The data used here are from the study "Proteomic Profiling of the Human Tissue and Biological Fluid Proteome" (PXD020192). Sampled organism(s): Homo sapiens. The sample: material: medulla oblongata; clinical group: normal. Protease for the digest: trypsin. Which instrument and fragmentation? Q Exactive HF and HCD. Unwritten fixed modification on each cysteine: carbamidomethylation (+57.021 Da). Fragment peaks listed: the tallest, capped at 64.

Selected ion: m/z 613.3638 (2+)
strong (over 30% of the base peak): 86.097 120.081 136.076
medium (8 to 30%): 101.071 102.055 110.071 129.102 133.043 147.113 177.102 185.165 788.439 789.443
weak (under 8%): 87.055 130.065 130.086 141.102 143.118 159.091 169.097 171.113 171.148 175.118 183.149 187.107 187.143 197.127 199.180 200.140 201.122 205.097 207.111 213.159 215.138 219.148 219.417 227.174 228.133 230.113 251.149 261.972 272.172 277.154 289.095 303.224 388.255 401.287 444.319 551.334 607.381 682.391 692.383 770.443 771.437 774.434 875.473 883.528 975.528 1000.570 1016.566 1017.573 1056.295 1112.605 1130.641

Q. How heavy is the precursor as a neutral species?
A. Neutral mass: 1224.713 Da; formula: (m/z − 1.00728) × 2.

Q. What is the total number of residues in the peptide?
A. The peptide has 10 residues.

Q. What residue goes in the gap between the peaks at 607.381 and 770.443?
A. Delta = 163.062; match: tyrosine (Y) (residue mass 163.063).

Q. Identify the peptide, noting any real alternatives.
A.
- LTQLYYLLAK | 99%

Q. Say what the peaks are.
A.
86.097	immonium L/I
101.071	immonium Q
129.102	y1-H2O
130.086	y1-NH3
136.076	immonium Y
147.113	y1
187.143	a2
197.127	b2-H2O
200.140	y2-H2O
201.122	y2-NH3
215.138	b2
444.319	y4
607.381	y5
770.443	y6
883.528	y7

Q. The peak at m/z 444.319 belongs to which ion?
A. The signal at m/z 444.319 corresponds to y4, namely the last 4 residues (LLAK), charge 1+.

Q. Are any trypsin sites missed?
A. Missed sites: 0.

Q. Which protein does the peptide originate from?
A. ADP-ribosylhydrolase ARH1 (ADPRH, P54922), residues 76 to 85.